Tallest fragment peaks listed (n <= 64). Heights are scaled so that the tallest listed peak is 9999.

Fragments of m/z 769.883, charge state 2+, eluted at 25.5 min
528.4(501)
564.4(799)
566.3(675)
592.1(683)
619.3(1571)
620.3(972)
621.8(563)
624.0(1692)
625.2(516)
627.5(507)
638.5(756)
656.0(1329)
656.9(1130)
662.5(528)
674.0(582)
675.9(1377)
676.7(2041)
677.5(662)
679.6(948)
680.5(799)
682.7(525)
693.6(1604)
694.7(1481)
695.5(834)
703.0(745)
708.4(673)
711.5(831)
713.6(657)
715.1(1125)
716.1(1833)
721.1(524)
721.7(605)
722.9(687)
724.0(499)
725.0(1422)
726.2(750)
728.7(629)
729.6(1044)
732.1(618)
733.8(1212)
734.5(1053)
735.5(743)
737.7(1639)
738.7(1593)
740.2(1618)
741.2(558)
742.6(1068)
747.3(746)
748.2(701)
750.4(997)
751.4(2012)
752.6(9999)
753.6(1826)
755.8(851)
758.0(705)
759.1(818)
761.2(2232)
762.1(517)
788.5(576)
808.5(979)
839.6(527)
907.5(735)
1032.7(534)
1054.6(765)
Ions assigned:
761.2	precursor-H2O++
808.5	y6
679.6	y5
564.4	y4
1054.6	y8
907.5	y7
Match: VQEQFVEDFNRK (0.90)
Mods: none | Molecular formula: C68H103N19O22 | Bond coverage: 5 of 11 | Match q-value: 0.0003 | Protein: Epoxyqueuosine reductase QueH (queH, A0A0H3JUG6) | Species: Staphylococcus aureus | Residues whose order the peaks leave open: V1-Q4, F9-K12

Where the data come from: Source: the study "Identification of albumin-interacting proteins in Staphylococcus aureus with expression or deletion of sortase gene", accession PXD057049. The sample was obtained from Staphylococcus aureus. Sample details: genotype: wild type; treatment: albumin bait; extract: albumin pull-down. Proteins were proteolysed with trypsin. Run on LTQ Orbitrap Elite, fragmented with CID. Fragment tolerance: 0.5 m/z.